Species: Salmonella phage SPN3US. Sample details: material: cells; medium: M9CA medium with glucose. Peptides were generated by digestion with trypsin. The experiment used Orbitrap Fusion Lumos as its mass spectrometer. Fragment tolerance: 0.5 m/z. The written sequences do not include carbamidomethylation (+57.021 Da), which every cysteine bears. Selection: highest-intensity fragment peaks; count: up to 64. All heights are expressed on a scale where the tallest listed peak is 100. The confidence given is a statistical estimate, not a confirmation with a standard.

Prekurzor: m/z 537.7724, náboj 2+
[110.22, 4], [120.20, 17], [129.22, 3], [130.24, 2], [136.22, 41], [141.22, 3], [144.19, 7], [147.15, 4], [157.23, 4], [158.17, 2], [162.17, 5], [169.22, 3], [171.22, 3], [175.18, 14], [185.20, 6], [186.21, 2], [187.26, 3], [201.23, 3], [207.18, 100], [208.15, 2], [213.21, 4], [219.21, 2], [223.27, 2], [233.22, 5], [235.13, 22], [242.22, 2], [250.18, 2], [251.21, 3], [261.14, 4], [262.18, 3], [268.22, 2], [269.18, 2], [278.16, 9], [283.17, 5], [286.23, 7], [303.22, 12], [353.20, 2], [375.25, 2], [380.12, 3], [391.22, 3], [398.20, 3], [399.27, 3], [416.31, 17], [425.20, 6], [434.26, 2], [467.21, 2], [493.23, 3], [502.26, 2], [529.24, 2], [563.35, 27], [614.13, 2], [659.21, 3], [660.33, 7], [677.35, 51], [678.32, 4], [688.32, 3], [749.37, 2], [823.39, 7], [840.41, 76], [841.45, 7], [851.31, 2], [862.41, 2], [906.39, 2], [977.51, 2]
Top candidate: SFYNFIQR
Match confidence: 0.99
Formula: C51H71N13O13 | Theoretical neutral mass: 1073.5294 Da | Precursor error: +0.8 ppm | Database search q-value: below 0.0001 | Observed mass: 1073.530 Da
Explained peaks:
[110.22, 4] = ?, [120.20, 17] = immonium F, [129.22, 3] = ?, [130.24, 2] = ?, [136.22, 41] = immonium Y, [141.22, 3] = ?, [144.19, 7] = ?, [147.15, 4] = ?, [157.23, 4] = y1-H2O, [158.17, 2] = ?, [162.17, 5] = ?, [169.22, 3] = ?, [171.22, 3] = ?, [175.18, 14] = y1, [185.20, 6] = ?, [186.21, 2] = ?, [187.26, 3] = ?, [201.23, 3] = ?, [207.18, 100] = a2, [208.15, 2] = ?, [213.21, 4] = ?, [219.21, 2] = ?, [223.27, 2] = ?, [233.22, 5] = ?, [235.13, 22] = b2, [242.22, 2] = ?, [250.18, 2] = ?, [251.21, 3] = ?, [261.14, 4] = ?, [262.18, 3] = ?, [268.22, 2] = ?, [269.18, 2] = ?, [278.16, 9] = ?, [283.17, 5] = ?, [286.23, 7] = y2-NH3, [303.22, 12] = y2, [353.20, 2] = ?, [375.25, 2] = ?, [380.12, 3] = b3-H2O, [391.22, 3] = ?, [398.20, 3] = b3, [399.27, 3] = y3-NH3, [416.31, 17] = y3, [425.20, 6] = ?, [434.26, 2] = ?, [467.21, 2] = ?, [493.23, 3] = ?, [502.26, 2] = ?, [529.24, 2] = ?, [563.35, 27] = y4, [614.13, 2] = ?, [659.21, 3] = b5, [660.33, 7] = y5-NH3, [677.35, 51] = y5, [678.32, 4] = y5 iso1, [688.32, 3] = ?, [749.37, 2] = ?, [823.39, 7] = y6-NH3, [840.41, 76] = y6, [841.45, 7] = y6 iso1, [851.31, 2] = ?, [862.41, 2] = ?, [906.39, 2] = ?, [977.51, 2] = ?